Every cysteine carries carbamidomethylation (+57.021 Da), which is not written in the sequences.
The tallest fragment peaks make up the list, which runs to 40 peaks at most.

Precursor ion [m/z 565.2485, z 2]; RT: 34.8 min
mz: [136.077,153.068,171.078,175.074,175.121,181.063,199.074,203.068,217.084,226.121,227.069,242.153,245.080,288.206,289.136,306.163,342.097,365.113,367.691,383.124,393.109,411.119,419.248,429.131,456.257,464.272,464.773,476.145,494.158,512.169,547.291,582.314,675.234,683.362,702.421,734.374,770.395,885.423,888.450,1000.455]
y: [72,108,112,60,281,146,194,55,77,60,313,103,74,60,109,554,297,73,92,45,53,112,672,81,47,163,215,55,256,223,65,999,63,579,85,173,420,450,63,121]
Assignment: EDN(deam)STYIMR
P(correct): 0.99
PTMs: deamidation on N3
Formula: C46H72N12O19S
Bond coverage: 8 of 8
Species: Homo sapiens
Neutral mass: 1128.482 Da
Residues the ladder does not order: none
Fragment assignments:
y1+ 175.121
y2+ 306.163
y3+ 419.248
y4+ 582.314
y5+ 683.362
y6+ 770.395
y7+ 885.423
y8+ 1000.455
b2+ 245.080
y2-NH3+ 289.136
b2-H2O+ 227.069
b3-H2O+ 342.097
b4-H2O+ 429.131
a2+ 217.084
N(deam)S-CO internal 175.074
N(deam)S internal 203.068
immonium Y 136.077

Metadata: The sample originates from Homo sapiens. Proteins were digested with trypsin. Peptides were fragmented with HCD.